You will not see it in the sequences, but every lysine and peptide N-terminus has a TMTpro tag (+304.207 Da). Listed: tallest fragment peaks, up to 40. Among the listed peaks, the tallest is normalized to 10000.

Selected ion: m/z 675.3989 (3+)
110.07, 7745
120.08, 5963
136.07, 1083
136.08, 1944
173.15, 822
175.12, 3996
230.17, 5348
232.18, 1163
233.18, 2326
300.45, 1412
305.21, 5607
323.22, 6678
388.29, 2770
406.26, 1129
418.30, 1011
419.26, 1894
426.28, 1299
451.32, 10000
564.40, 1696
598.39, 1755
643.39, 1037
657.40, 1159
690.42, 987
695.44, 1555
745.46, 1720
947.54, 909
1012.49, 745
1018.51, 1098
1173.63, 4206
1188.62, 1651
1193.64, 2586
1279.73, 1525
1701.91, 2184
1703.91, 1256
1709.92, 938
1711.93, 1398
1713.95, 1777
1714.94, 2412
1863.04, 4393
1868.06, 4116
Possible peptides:
1) NKPEW[+15.9949]FFK, fairly high
Monoisotopic mass: 2023.1713 Da; Matched intensity: 34%; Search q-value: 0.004; Protein: Glutathione S-transferase omega-1 (GSTO1, P78417); Measured neutral mass: 2023.175 Da; Residues whose order the peaks leave open: P3-E4
Assignments:
* 451.32 = y1 +K
* 598.39 = y2 +F
* 745.46 = y3 +F
* 947.54 = y4 +W[+15.9949]
* 1173.63 = y6 +PE
* 419.26 = b1 +N
* 426.28 = b2++ +K
* 1279.73 = b5 +PEW[+15.9949]
* 120.08 = Imm-F
* 305.21 = whole tag

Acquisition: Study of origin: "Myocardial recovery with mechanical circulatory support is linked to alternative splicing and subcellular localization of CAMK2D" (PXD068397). Sampled organism(s): Homo sapiens. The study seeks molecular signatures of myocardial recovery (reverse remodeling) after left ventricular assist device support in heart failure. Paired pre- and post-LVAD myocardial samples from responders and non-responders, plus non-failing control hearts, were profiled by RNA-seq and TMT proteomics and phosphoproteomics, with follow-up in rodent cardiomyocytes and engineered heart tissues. Protease: trypsin. Acquisition instrument: Q Exactive HF-X. The software merged each recognised isotope cluster into one peak at charge 1.